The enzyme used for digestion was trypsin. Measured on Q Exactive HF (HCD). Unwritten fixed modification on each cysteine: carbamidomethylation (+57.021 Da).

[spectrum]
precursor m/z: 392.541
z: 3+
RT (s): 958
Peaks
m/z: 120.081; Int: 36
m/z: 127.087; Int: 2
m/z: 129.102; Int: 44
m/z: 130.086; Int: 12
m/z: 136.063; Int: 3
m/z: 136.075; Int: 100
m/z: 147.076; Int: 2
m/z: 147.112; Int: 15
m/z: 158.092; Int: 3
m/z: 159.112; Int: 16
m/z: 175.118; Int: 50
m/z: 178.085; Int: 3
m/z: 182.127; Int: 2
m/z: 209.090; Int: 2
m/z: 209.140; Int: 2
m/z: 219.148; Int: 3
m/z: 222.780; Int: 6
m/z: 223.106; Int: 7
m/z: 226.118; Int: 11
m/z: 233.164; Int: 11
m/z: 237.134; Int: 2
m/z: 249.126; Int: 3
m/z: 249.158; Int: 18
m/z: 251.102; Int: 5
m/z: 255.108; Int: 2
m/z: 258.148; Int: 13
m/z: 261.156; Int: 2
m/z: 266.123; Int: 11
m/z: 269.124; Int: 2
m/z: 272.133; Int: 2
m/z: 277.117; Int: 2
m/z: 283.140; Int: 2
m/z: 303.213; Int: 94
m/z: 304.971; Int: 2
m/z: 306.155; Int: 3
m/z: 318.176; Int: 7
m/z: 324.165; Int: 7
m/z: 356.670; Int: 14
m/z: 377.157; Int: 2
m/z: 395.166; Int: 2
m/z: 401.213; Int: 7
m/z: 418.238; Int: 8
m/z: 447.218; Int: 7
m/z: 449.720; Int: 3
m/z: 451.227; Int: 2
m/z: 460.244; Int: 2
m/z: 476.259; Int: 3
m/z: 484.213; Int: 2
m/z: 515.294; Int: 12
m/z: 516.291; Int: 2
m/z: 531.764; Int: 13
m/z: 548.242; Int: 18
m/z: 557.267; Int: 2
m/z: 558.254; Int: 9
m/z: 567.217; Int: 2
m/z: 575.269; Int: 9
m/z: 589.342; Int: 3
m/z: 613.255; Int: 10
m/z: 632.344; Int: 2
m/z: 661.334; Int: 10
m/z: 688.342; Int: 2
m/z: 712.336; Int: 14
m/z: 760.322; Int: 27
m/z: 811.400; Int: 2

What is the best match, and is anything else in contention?
LFERDPDKR
ID confidence: 99%

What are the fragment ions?
175.118 -> y1, 303.213 -> y2, 418.238 -> y3, 515.294 -> y4, 258.148 -> y4++, 531.764 -> y8++, 261.156 -> b2, 661.334 -> b5, 158.092 -> y1-NH3, 401.213 -> y3-NH3, 449.720 -> y7-NH3++, 233.164 -> a2, 484.213 -> internal RDPD, 548.242 -> internal FERD, 120.081 -> imm F
Looks chimeric with: LYSVHQEGNK/3 at m/z 392.20, with 147.112 -> y1, 318.176 -> y3, 447.218 -> y4, 712.336 -> y6, 811.400 -> y7